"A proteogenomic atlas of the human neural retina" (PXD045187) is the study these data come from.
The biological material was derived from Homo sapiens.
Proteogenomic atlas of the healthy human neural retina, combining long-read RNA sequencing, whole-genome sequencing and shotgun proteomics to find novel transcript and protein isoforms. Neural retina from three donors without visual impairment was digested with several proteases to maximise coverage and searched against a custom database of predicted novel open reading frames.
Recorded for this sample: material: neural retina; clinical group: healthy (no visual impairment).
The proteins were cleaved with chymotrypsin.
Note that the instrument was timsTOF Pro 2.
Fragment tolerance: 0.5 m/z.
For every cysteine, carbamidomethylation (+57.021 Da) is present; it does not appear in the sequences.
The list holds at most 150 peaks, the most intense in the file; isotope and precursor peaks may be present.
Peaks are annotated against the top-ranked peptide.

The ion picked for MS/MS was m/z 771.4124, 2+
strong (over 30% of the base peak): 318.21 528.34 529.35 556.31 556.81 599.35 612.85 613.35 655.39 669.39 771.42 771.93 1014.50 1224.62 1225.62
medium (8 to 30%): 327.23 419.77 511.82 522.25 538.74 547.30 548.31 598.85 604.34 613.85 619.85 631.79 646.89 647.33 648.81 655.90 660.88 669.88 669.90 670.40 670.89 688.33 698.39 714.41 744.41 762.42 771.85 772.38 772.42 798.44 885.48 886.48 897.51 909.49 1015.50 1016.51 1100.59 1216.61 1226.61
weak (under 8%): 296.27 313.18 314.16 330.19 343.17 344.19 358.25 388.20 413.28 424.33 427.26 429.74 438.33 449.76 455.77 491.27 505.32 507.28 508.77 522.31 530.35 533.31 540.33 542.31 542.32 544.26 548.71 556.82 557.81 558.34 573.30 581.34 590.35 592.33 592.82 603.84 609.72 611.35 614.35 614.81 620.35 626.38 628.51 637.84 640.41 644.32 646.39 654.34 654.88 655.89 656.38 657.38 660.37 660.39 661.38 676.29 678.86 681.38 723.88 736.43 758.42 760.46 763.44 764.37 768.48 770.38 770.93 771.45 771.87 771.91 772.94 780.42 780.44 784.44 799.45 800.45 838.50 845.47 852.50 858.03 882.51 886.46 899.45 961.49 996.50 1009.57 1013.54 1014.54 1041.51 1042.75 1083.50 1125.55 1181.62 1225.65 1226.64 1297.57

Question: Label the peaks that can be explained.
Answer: y2 at 318.21; y4 at 528.34; y5 at 657.38; y6 at 744.41; y9 at 1100.59; b4 at 327.23; b8 at 798.44; b9 at 885.48; b10 at 1014.50; b11++ at 556.31; b12 at 1224.62; b12++ at 612.85; b13++ at 669.39; y3-H2O at 413.28; b7-H2O at 681.38; b8-H2O at 780.44; b10-H2O at 996.50; precursor-H2O++ at 762.42; y4 iso1 at 529.35; b8 iso1 at 799.45; b9 iso1 at 886.46; b12 iso1 at 1225.62

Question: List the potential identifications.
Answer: VGGLDEKVSEPLLW, probability 99%

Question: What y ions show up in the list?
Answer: y2, y4, y5, y6 and y9.

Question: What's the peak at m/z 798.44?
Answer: The peak at m/z 798.44 is the ion b8, which here means the first 8 residues (VGGLDEKV), charge 1+.